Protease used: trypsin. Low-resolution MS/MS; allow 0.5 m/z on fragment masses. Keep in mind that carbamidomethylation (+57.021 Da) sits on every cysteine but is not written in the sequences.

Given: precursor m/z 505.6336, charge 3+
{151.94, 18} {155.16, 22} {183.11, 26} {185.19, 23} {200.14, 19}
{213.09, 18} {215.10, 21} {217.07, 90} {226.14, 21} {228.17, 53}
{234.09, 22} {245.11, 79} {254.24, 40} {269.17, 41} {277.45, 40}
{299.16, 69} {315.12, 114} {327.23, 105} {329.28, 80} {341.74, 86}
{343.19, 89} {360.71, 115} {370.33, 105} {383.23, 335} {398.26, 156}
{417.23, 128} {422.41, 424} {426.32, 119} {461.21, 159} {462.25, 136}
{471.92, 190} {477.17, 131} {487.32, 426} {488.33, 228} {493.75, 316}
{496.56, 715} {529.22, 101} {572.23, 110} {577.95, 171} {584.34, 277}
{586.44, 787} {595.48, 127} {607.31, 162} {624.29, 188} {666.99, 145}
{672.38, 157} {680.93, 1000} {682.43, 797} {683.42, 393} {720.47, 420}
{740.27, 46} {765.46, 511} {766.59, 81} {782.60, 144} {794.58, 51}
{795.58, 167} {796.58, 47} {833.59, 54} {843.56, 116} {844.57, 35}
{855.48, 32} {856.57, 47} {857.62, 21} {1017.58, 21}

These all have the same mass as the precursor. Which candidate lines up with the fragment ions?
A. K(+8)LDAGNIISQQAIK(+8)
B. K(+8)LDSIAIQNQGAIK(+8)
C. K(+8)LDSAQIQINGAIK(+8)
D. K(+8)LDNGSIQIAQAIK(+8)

Choose A, K(+8)LDAGNIISQQAIK(+8). Counting the matched b and y ions gives 17 for A, 8 for B, 6 for C and 5 for D.

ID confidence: very strong
Explained peaks: 155.16 y1, 595.48 y5, 682.43 y6, 341.74 y6 2+, 795.58 y7, 398.26 y7 2+, 183.11 b3 2+, 607.31 b6, 720.47 b7, 360.71 b7 2+, 833.59 b8, 417.23 b8 2+, 461.21 b9 2+, 680.93 b13 2+, 624.29 b12 2+ or y12-H2O 2+, 683.42 y6 isotope, 796.58 y7 isotope